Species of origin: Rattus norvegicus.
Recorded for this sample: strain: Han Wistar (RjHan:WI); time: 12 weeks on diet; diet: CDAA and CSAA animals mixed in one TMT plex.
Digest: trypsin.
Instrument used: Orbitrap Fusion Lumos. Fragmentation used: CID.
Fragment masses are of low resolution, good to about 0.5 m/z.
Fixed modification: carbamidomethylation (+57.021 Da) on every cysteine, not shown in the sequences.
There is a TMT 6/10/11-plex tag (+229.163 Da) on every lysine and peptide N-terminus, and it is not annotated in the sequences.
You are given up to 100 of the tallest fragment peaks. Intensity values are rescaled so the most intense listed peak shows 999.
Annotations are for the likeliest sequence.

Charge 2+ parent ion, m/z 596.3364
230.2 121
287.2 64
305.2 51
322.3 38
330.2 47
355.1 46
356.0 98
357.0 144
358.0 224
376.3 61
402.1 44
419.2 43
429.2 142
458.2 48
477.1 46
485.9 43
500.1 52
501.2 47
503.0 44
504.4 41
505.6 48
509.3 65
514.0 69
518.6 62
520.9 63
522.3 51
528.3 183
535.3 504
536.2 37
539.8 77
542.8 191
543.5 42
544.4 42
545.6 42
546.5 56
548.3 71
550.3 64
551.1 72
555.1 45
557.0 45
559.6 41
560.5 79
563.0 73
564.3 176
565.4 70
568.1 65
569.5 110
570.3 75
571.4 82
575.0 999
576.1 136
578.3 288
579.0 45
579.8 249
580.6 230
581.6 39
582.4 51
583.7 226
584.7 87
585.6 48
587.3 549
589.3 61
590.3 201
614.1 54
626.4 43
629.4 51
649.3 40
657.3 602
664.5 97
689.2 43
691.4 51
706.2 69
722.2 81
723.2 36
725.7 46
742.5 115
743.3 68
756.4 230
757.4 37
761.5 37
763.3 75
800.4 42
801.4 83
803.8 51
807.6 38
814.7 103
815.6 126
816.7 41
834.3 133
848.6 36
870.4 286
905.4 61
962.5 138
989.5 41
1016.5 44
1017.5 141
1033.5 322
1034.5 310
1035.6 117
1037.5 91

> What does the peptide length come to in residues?
Its length is 9 residues.

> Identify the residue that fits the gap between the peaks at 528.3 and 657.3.
The residue matching the gap of 129.0 is glutamate (E), residue mass 129.0.

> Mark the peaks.
535.3: y4
763.3: y6
834.3: y7
905.4: y8
287.2: b1
358.0: b2
429.2: b3
528.3: b4
657.3: b5
756.4: b6
870.4: b7
1017.5: b8
330.2: a2
989.5: a8
587.3: precursor-18^2
536.2: y4 M+1
757.4: b6 M+1

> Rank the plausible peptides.
GAAVEVNFR - very high

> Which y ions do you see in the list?
y4, y6, y7 and y8.

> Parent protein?
UDP-glucuronosyltransferase 2B15 (Ugt2b15, P36511), residues 411 to 419 (not unique: other genes encoding it, 1).

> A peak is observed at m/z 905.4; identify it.
The ion at m/z 905.4 is y8, corresponding to the last 8 residues (AAVEVNFR), charge 1+.